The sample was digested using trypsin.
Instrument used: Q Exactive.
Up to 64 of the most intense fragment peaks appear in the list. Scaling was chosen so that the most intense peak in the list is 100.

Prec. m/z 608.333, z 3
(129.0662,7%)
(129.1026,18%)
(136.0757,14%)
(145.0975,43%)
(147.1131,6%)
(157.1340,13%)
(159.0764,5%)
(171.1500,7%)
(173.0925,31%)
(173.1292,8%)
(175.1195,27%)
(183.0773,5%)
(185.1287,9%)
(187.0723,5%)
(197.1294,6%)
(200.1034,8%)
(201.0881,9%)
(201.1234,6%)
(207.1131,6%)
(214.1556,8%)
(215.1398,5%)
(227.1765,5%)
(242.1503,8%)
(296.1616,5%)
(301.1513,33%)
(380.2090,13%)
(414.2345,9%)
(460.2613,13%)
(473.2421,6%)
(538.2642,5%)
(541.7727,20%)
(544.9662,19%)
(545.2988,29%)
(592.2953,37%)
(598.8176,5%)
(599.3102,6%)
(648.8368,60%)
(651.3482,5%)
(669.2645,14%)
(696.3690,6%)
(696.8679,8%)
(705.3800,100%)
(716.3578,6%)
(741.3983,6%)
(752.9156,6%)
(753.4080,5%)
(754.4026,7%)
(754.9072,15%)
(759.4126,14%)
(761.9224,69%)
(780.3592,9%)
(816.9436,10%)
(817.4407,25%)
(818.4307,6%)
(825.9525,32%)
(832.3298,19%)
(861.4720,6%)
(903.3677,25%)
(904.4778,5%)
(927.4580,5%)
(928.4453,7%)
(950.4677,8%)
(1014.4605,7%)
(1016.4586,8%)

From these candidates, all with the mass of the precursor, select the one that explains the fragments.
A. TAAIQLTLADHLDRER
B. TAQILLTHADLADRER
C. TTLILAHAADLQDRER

B = TAQILLTHADLADRER.

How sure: near certain, 99%
Labelled peaks:
145.0975,a2
157.1340,int. LA-CO
159.0764,int. AD-CO
173.0925,b2
175.1195,y1
185.1287,int. LA
187.0723,int. AD
197.1294,int. LT-H2O
200.1034,int. AQ
214.1556,int. QI-CO
215.1398,int. LT
227.1765,int. IL
242.1503,int. QI
301.1513,b3
380.2090,y6++
414.2345,b4
460.2613,y3
473.2421,y8++
541.7727,y9++
592.2953,y10++
648.8368,y11++
696.3690,y12-H2O++
696.8679,y12-NH3++
705.3800,y12++
741.3983,y6-H2O
752.9156,y13-H2O++
753.4080,y13-NH3++
759.4126,y6
761.9224,y13++
816.9436,y14-H2O++
817.4407,y14-NH3++
825.9525,y14++
861.4720,y15++
927.4580,y8-H2O
928.4453,y8-NH3